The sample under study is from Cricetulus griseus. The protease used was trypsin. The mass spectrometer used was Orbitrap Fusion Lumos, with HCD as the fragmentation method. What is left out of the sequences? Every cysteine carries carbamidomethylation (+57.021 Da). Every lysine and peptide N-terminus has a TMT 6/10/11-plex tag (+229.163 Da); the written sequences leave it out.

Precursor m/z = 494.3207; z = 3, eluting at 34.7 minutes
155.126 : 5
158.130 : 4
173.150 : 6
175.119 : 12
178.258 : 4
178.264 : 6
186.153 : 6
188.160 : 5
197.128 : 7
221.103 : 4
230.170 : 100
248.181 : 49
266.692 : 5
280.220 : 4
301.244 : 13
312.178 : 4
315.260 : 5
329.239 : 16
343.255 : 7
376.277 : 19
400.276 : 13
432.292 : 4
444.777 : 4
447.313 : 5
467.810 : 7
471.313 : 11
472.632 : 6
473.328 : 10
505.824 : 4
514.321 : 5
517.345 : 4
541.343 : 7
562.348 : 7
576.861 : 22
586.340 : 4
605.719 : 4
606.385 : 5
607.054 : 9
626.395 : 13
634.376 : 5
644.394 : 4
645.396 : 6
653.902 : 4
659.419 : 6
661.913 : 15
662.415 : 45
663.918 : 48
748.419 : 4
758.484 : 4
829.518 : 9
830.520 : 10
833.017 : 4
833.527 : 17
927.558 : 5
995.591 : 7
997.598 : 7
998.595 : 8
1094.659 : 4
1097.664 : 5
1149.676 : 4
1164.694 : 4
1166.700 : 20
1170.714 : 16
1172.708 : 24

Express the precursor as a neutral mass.
1479.940 Da, where the mass equals 3 times (m/z − 1.00728).

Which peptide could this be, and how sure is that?
  VAAYNKK (99%)

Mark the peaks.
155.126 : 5 unassigned
158.130 : 4 unassigned
173.150 : 6 unassigned
175.119 : 12 unassigned
178.258 : 4 unassigned
178.264 : 6 unassigned
186.153 : 6 unassigned
188.160 : 5 unassigned
197.128 : 7 unassigned
221.103 : 4 unassigned
230.170 : 100 whole tag
248.181 : 49 unassigned
266.692 : 5 unassigned
280.220 : 4 unassigned
301.244 : 13 a1
312.178 : 4 unassigned
315.260 : 5 unassigned
329.239 : 16 b1
343.255 : 7 unassigned
376.277 : 19 y1
400.276 : 13 b2
432.292 : 4 unassigned
444.777 : 4 unassigned
447.313 : 5 unassigned
467.810 : 7 unassigned
471.313 : 11 b3
472.632 : 6 unassigned
473.328 : 10 unassigned
505.824 : 4 y4^2
514.321 : 5 unassigned
517.345 : 4 unassigned
541.343 : 7 y5^2
562.348 : 7 unassigned
576.861 : 22 y6^2
586.340 : 4 unassigned
605.719 : 4 unassigned
606.385 : 5 a4
607.054 : 9 unassigned
626.395 : 13 unassigned
634.376 : 5 b4
644.394 : 4 unassigned
645.396 : 6 unassigned
653.902 : 4 unassigned
659.419 : 6 unassigned
661.913 : 15 unassigned
662.415 : 45 unassigned
663.918 : 48 unassigned
748.419 : 4 b5
758.484 : 4 unassigned
829.518 : 9 unassigned
830.520 : 10 unassigned
833.017 : 4 unassigned
833.527 : 17 unassigned
927.558 : 5 unassigned
995.591 : 7 unassigned
997.598 : 7 unassigned
998.595 : 8 unassigned
1094.659 : 4 unassigned
1097.664 : 5 unassigned
1149.676 : 4 unassigned
1164.694 : 4 unassigned
1166.700 : 20 unassigned
1170.714 : 16 unassigned
1172.708 : 24 unassigned

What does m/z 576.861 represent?
The ion observed at m/z 576.861 is y6^2. It represents the last 6 residues (AAYNKK), charge 2+.